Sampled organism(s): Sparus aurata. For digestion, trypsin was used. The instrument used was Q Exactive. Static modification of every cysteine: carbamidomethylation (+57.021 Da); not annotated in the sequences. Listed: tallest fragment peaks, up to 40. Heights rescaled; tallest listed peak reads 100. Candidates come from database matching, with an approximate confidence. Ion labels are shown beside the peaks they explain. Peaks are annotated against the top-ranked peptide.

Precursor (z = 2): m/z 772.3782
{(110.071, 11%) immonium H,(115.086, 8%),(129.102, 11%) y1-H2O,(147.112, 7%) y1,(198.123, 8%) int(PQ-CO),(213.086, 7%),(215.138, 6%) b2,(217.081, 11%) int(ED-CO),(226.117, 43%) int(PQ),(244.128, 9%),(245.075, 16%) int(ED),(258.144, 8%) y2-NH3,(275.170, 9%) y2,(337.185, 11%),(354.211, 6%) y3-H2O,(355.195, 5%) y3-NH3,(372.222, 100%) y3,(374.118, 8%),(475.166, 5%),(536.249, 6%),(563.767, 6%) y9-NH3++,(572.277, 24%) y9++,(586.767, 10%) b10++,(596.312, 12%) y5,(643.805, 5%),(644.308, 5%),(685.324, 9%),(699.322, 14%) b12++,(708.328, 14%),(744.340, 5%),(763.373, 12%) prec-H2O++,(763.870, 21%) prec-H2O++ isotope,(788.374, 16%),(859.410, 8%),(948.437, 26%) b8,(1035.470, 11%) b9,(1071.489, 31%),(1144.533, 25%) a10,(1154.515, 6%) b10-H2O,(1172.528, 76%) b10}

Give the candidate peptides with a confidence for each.
LTADFREDSHPQK 0.99

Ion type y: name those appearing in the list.
y1, y2, y3, y5 and y9.

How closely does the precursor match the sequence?
The calculated m/z is 772.3786, so the error is -0.5 ppm.

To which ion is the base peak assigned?
For m/z 372.222, the assignment is y3: the last 3 residues (PQK), charge 1+.

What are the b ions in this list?
b2, b8, b9, b10 and b12.